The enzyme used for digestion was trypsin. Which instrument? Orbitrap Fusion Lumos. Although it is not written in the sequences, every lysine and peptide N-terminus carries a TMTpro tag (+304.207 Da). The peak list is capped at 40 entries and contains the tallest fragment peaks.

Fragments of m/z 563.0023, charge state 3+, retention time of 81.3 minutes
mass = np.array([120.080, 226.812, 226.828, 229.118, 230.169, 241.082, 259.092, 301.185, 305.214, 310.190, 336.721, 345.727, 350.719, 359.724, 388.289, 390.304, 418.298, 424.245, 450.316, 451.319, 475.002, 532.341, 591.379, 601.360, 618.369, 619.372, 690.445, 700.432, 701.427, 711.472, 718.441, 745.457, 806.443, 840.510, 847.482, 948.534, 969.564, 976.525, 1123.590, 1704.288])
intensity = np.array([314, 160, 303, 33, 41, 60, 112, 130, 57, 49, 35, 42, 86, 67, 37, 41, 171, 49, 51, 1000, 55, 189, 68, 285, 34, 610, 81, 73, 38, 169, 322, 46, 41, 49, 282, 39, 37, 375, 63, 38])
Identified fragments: y1 at 451.319, y3 at 711.472, y4 at 840.510, y5 at 969.564, b1 at 418.298, b2 at 532.341, b3 at 619.372, b4 at 718.441, b5 at 847.482, b6 at 976.525, b7 at 1123.590, b3-H2O at 601.360, b4-H2O at 700.432, a1 at 390.304, a3 at 591.379, a4 at 690.445, a6 at 948.534, int. VE at 229.118, int. EE-H2O at 241.082, int. EE at 259.092, imm. F at 120.080, intact tag at 305.214
Putative peptide: INSVEEFIK
Est. probability: 0.99
Elemental formula: C65[13C]14H129N13[15N]4O22 | Monoisotopic mass: 1685.9849 Da | Share of listed intensity explained: 77% | Bonds covered: 8 of 8 | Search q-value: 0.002 | Protein match: Small ribosomal subunit protein bS1 (rpsA, Q6MP05) | Protein positions: 521-529 | Measured neutral mass: 1685.985 Da